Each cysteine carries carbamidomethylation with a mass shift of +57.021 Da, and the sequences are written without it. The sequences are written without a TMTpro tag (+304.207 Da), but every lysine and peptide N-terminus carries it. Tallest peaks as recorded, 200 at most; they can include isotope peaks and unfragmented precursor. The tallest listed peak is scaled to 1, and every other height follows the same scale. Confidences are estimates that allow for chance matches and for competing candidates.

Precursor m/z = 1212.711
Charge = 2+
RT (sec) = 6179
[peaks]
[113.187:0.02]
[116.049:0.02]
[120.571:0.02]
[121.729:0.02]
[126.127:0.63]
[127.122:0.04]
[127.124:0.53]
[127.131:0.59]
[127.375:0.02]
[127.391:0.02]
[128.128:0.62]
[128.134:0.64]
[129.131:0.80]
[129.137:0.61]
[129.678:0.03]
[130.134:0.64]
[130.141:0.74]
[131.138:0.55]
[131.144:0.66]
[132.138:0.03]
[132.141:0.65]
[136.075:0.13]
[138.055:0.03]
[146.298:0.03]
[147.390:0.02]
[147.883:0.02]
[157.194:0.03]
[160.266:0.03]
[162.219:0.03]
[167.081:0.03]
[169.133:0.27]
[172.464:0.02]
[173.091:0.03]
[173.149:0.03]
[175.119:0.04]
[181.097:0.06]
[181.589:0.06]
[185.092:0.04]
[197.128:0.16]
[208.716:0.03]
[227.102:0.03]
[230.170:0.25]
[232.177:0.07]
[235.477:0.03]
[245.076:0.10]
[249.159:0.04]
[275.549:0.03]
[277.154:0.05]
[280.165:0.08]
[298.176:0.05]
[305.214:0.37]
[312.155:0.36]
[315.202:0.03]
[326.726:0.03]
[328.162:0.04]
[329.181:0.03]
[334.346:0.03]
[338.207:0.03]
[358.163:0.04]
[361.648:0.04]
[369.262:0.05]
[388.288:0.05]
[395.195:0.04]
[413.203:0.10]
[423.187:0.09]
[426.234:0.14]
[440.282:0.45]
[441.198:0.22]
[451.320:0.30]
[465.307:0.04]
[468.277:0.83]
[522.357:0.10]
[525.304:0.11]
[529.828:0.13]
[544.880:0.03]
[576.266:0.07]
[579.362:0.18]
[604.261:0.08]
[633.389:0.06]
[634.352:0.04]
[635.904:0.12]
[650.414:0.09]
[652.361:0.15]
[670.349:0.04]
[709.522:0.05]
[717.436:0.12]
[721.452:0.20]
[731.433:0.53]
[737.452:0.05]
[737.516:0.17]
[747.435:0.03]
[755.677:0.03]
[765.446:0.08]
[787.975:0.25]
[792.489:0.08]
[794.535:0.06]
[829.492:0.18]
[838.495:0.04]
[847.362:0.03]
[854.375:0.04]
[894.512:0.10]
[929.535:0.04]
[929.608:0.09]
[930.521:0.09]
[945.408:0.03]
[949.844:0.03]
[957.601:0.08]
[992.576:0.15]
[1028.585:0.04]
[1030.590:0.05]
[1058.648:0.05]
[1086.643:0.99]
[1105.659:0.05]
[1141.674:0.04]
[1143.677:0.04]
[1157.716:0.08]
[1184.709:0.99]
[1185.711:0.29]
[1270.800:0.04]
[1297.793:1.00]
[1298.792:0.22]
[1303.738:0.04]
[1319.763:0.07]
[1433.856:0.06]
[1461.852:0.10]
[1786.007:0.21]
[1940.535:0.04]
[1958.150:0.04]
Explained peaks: 451.32 y1; 522.36 y2; 650.41 y3; 721.45 y4; 792.49 y5; 1319.76 y11; 468.28 b1; 652.36 b3; 765.45 b4; 992.58 b6; 1105.66 b7; 633.39 y3-NH3; 634.35 b3-H2O; 747.44 b4-H2O; 440.28 a1; 737.45 a4; 280.17 int PSL-H2O; 298.18 int PSL; 328.16 int GGNV; 329.18 int SLQ; 426.23 int PSLQ; 525.30 int PSLQV; 136.08 imm. Y; 305.21 tag ion; 126.13 reporter; 127.12 reporter; 127.12 reporter; 127.13 reporter; 128.13 reporter; 128.13 reporter; 129.13 reporter; 129.14 reporter; 130.13 reporter; 130.14 reporter; 131.14 reporter; 131.14 reporter; 132.14 reporter; 132.14 reporter
Match: YPSLQVIGGNVVTAAQAK
ID confidence: confident, 99%
PTMs: only the fixed ones
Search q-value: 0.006
Species: Mus musculus
Neutral mass: 2423.407 Da

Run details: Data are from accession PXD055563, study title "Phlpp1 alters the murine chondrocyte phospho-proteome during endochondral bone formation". Derived from Mus musculus. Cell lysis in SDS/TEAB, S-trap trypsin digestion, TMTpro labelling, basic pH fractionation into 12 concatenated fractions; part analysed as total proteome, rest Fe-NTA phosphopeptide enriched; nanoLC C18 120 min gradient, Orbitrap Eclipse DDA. Conditions of this sample: material: chondrocytes; extract: total protein (unenriched); fraction: 05. Digest: trypsin.